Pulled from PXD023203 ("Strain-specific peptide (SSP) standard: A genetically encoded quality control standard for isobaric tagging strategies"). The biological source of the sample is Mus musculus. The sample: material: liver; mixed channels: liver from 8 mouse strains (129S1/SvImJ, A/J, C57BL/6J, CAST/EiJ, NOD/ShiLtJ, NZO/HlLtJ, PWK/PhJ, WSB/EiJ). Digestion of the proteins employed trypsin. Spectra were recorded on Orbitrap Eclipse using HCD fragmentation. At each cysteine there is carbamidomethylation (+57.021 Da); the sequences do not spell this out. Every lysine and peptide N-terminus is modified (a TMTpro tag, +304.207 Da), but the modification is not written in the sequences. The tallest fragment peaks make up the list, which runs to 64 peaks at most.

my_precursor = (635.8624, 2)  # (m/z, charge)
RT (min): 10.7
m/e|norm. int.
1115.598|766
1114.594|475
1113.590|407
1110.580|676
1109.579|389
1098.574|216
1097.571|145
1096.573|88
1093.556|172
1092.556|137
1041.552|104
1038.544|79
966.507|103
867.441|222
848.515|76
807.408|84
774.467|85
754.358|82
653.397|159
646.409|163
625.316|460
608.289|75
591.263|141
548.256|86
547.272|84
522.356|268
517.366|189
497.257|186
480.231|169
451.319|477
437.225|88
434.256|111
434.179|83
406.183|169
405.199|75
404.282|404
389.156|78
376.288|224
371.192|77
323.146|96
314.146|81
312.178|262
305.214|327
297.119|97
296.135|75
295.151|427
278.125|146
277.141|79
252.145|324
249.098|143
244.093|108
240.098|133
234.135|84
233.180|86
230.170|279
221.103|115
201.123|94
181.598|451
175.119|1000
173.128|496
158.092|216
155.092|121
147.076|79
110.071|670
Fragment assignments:
mz,ion
110.071,imm(H)
158.092,y1-NH3
175.119,y1
295.151,y2-NH3
305.214,tag ion
312.178,y2
314.146,QGQ internal
323.146,GQH internal
371.192,LEQ internal
376.288,a1
404.282,b1
480.231,y4-NH3
497.257,y4
517.366,b2
608.289,y5-NH3
625.316,y5
646.409,b3
754.358,y6
774.467,b4
867.441,y7
Best hit: VLEQGQHR, near certain, 99%
Formula: C48[13C]7H92N16[15N]2O16
Monoisotopic mass: 1269.7114 Da
Precursor mass error: -0.9 ppm
Protein: 3-hydroxyanthranilate 3,4-dioxygenase (Haao, Q78JT3)
Species: Mus musculus
Observed mass: 1269.710 Da